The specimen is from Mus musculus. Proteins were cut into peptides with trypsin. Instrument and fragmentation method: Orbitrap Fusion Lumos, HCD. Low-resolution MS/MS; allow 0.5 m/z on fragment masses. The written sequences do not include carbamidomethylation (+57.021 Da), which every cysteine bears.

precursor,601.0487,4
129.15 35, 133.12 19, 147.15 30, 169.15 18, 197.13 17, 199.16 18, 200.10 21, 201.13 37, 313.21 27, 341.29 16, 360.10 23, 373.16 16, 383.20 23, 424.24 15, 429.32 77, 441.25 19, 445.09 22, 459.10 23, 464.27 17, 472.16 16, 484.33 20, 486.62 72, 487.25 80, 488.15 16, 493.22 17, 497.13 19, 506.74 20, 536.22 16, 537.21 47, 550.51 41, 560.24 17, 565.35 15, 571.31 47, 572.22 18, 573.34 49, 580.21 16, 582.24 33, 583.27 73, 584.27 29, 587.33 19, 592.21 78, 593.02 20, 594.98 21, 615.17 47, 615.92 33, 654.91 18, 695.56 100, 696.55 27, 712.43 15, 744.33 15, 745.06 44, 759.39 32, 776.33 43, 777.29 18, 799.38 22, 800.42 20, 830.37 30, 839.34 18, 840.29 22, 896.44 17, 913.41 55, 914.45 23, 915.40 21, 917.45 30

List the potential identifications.
KALQENDNVCAQLSAGGTDPGKK
Assignment confidence: 99%

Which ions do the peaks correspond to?
695.56: y14(2+), 429.32: y4, 913.41: b8, 573.34: y17(3+), 615.17: y13(2+), 745.06: y15(2+), 129.15: y1-H2O, 759.39: y8, 830.37: y9, 147.15: y1, 917.45: y10, 313.21: b3, 914.45: b8+i, 799.38: b7, 200.10: b2, 506.74: b9(2+) or y11-H2O(2+), 441.25: b4, 896.44: b8-NH3, 424.24: b4-NH3

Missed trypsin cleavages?
missed=2; after K1 and K22.